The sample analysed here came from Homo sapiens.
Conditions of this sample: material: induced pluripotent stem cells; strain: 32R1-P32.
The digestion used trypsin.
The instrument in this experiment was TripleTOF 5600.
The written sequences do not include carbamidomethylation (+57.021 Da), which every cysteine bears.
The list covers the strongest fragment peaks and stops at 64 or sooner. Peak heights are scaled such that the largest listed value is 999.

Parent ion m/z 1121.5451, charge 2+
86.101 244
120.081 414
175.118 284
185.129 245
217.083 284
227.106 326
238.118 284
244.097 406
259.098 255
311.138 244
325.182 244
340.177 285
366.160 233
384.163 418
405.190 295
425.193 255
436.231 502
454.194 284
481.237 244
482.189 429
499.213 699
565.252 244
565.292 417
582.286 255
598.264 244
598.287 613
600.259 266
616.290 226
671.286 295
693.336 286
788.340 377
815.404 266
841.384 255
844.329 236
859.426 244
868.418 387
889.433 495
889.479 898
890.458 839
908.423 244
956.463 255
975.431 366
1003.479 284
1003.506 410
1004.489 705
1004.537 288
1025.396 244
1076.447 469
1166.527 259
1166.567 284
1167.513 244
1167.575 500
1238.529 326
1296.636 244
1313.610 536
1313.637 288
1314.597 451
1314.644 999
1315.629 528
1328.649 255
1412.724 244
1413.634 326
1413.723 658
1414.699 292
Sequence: IAFPSANEVFYNPVQEFNR
Est. probability: 90%
Competing matches: nothing close
Elemental formula: C104H148N26O30 | Precursor mass error: -4.4 ppm | Matched intensity: 12% | Cleavages seen: 7 of 18 | Organism: Homo sapiens
Annotation: 436.231 -> y3+, 120.081 -> imm F, 1003.506 -> y8+, 1313.637 -> y10+, 693.336 -> y5+, 175.118 -> y1+, 1166.567 -> y9+, 185.129 -> b2+